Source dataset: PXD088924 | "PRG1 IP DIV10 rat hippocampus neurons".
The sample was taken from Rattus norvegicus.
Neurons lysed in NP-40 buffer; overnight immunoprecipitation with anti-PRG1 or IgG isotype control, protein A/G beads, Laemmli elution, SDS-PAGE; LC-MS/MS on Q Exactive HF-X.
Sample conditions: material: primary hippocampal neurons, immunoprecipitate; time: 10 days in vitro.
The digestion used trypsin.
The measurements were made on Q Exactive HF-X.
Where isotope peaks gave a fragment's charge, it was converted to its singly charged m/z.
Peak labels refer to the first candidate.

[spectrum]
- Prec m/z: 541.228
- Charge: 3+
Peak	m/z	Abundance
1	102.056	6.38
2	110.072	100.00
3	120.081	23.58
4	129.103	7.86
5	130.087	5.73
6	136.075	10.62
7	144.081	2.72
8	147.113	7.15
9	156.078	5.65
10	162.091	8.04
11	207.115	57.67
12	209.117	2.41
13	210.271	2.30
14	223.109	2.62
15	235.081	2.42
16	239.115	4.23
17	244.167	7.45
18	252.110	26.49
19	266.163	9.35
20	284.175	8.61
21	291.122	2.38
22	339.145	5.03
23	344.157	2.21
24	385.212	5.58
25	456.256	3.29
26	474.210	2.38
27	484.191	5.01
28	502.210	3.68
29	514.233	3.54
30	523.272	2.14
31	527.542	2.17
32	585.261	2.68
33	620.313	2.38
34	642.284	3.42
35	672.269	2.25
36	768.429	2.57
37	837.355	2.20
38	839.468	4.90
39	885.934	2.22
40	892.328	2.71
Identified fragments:
110.07: immonium H
129.10: y(1)-H2O
147.11: y(1)
102.06: immonium E
130.09: y(1)-NH3
209.12: y(3)-NH3^2+
474.21: y(7)^2+
Putative IDs:
  TENNSESEHC[+57.0215]MRK	low, 60%